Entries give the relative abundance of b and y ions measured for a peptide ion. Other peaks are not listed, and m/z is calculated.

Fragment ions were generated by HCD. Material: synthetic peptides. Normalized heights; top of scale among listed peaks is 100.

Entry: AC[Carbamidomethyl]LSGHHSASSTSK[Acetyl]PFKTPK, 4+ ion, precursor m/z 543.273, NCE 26
147.113	3	y1
232.075	26	b2
244.166	3	y2
345.159	3	b3
345.213	2	y3
359.218	9	y6++
382.169	1	b7++
461.203	2	b9++
515.607	4	y14+++
561.293	3	y15+++
580.301	7	y16+++
609.311	41	y17+++
625.343	4	y11++
642.275	4	b13++
647.006	100	y18+++
660.862	3	y12++
700.349	14	y19+++
704.378	7	y13++
717.429	19	y6
727.328	2	b14++
772.907	6	y14++

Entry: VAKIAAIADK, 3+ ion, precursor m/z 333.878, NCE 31
147.113	62	y1
171.113	8	b2
223.634	3	y4++
262.140	59	y2
299.208	7	b3
333.177	100	y3
412.292	5	b4
415.261	9	y8++
446.261	27	y4
450.779	3	y9++
483.329	8	b5
517.298	24	y5
554.366	18	b6
588.335	45	y6
701.419	47	y7

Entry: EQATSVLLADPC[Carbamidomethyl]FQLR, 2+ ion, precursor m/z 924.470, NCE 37
175.119	9	y1
258.108	6	b2
288.203	2	y2
329.146	3	b3
416.262	1	y3
563.330	2	y4
723.361	1	y5
820.413	100	y6
935.440	5	y7
1006.477	6	y8
1119.562	7	y9
1232.646	8	y10
1331.714	2	y11
1418.746	2	y12
1519.794	1	y13

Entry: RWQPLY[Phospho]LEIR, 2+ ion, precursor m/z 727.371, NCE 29
175.119	46	y1
288.203	100	y2
343.188	37	b2
417.246	3	y3
462.710	9	b6++
471.246	79	b3
530.330	8	y4
681.383	13	b5
773.359	4	y5
924.413	13	b6
983.496	83	y7
1037.497	12	b7
1111.555	11	y8
1166.539	93	b8
1279.624	29	b9
1297.634	21	y9